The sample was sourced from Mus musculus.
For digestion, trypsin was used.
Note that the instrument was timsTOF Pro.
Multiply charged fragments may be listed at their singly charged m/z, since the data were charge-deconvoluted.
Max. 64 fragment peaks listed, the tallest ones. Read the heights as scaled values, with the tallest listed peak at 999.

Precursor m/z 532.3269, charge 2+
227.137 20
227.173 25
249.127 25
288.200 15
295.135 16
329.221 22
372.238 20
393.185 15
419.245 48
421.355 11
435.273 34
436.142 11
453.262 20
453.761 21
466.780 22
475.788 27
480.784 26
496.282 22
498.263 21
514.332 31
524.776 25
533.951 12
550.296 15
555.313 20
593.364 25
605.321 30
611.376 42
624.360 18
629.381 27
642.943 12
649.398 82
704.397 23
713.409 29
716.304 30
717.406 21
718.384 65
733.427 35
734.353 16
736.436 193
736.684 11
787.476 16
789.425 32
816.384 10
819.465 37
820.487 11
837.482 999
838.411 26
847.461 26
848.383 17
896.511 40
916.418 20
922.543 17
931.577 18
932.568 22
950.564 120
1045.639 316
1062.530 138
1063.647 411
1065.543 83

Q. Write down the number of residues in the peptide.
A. The peptide has 8 residues.

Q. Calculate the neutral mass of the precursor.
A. The neutral mass is 1062.639 Da, from (m/z − 1.00728) × 2.

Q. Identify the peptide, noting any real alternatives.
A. ILTSK[hydroxyisobutyryl]FLR
ID confidence: high

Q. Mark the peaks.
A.
837.482: y6
1063.647: parent
736.436: y5
950.564: y7
649.398: y4
419.245: y6++
611.376: b5-H2O
819.465: y6-H2O
435.273: y3
475.788: y7++
629.381: b5
227.173: b2
932.568: y7-H2O
466.780: y7-H2O++
288.200: y2

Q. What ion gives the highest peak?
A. What appears at m/z 837.482 is y6, namely the last 6 residues (TSKFLR), charge 1+.

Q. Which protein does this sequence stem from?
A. C-Maf-inducing protein (Cmip, Q9D486), residues 75 to 82.

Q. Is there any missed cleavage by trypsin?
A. There are none.

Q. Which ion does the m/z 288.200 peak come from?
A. The identity of the m/z 288.200 peak is y2: the last 2 residues (LR), charge 1+.